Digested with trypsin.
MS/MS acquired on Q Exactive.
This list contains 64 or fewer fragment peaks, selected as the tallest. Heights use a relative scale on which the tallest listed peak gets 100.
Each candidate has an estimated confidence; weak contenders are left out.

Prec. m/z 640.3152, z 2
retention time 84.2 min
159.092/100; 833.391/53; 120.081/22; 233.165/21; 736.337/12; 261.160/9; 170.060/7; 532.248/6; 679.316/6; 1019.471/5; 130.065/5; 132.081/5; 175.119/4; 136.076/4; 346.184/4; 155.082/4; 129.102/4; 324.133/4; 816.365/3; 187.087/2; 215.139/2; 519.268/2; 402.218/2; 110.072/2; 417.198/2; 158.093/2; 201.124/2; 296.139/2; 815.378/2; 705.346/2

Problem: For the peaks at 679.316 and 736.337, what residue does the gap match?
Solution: Gap: 57.021 | Match: glycine (G) | Residue mass: 57.021

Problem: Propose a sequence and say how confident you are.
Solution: FLWPGFGENGR, secure

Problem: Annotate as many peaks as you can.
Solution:
* 120.081 = imm F
* 155.082 = int(PG)
* 158.093 = y1-17
* 159.092 = imm W
* 175.119 = y1
* 233.165 = a2
* 261.160 = b2
* 346.184 = y3
* 417.198 = y8^2
* 532.248 = y5
* 679.316 = y6
* 736.337 = y7
* 815.378 = y8-18
* 816.365 = y8-17
* 833.391 = y8
* 1019.471 = y9

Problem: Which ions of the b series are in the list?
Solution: b2.

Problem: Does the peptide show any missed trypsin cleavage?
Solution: No missed cleavages.

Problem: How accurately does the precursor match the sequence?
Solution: Theory gives m/z 640.3146; the error is then +1.0 ppm.